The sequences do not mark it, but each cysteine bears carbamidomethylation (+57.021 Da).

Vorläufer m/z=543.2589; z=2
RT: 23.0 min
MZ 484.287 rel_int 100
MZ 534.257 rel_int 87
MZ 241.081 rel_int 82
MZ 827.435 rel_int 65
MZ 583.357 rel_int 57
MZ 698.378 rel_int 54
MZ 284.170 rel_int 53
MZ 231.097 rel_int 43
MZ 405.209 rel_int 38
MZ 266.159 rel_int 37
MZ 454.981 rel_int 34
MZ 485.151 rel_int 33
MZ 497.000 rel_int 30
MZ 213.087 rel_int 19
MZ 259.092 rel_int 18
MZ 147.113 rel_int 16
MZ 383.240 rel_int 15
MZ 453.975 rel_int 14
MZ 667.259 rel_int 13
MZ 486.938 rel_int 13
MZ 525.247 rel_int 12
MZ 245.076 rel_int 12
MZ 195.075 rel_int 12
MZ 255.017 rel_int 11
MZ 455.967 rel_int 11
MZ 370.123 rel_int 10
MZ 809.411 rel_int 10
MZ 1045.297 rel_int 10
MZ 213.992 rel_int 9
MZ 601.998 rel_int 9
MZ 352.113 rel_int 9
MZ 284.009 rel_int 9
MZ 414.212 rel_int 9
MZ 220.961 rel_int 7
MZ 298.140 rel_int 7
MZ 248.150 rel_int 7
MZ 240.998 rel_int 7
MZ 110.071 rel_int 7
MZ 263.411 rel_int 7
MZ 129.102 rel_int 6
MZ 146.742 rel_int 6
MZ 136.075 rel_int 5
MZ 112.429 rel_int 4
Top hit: EEEDVTVHK
Chance of being right: 99%
Theoretical neutral mass: 1084.5037 Da
Error: -0.4 ppm
Explained intensity: 74%
Fragment assignments:
110.071 → H immonium
129.102 → y1-H2O
147.113 → y1
231.097 → a2
241.081 → b2-H2O
245.076 → int(ED)
259.092 → b2
266.159 → y2-H2O
284.170 → y2
370.123 → b3-H2O
383.240 → y3
405.209 → y7-H2O++
414.212 → y7++
484.287 → y4
485.151 → b4-H2O
534.257 → p-H2O++
583.357 → y5
698.378 → y6
809.411 → y7-H2O
827.435 → y7

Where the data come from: Source species: Homo sapiens. Method used for fragmentation: HCD.